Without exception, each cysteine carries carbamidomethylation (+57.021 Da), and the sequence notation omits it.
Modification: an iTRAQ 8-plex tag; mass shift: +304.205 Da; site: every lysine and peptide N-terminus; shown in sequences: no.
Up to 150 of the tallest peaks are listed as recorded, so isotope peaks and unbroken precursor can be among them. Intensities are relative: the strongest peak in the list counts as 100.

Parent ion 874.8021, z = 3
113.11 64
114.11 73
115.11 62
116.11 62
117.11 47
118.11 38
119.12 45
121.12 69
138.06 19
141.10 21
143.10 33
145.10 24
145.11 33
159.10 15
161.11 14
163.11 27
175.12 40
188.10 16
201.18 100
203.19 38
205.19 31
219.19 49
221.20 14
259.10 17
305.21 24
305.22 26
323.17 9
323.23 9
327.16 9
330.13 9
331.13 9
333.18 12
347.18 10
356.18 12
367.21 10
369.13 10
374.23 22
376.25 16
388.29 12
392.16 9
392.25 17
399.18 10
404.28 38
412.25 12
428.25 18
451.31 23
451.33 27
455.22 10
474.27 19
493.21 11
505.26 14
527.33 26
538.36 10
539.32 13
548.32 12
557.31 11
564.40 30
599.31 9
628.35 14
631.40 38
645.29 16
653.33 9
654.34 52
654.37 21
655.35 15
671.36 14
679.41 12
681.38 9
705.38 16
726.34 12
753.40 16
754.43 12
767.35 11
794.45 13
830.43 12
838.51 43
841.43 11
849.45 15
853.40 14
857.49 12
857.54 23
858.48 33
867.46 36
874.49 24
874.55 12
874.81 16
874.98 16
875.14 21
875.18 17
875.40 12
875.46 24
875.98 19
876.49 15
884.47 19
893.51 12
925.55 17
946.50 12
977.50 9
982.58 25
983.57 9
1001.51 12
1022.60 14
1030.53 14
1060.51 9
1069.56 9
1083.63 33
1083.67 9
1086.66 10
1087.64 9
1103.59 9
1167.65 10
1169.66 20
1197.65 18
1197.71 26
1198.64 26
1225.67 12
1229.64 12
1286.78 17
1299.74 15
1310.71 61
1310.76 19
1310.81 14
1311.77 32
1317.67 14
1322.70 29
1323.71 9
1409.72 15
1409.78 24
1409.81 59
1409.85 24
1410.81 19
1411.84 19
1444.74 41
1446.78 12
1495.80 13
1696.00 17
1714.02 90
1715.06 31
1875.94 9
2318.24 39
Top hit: SFDVNKPGFEVDDIK
Estimated probability: 90%
Runners-up: none
Molecular formula: C98[13C]21H188N27[15N]3O35; Share of listed intensity explained: 25%; Backbone bonds with an ion: 13 of 14; Source protein: protein-synthesizing GTPase (Ahy_A03g010985, A0A445DP66); Residues: 253-267; Protein's organism: Arachis hypogaea; Neutral mass: 2621.384 Da; Residues the ladder does not order: P7-G8
Peak assignments: 451.33 is y1, 564.40 is y2, 679.41 is y3, 794.45 is y4, 893.51 is y5, 1022.60 is y6, 1169.66 is y7, 392.25 is b1, 539.32 is b2, 654.34 is b3, 753.40 is b4, 867.46 is b5, 1299.74 is b6, 653.33 is y9-18(2+), 849.45 is b5-18, 874.81 is parent(3+), 305.21 is tag ion, 113.11 is tag reporter, 114.11 is tag reporter, 115.11 is tag reporter, 116.11 is tag reporter, 117.11 is tag reporter, 118.11 is tag reporter, 119.12 is tag reporter, 875.14 is parent(3+) 13C, 875.46 is parent(3+) 13C2

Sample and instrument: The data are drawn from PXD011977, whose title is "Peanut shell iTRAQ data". Taxon: Arachis hypogaea. Sample conditions: run type: fraction series; material: shell; extract: high-pH reversed-phase peptide fraction; itraq channels: mixed treatment conditions. Digestion: trypsin. Mass spectrometer: TripleTOF 5600.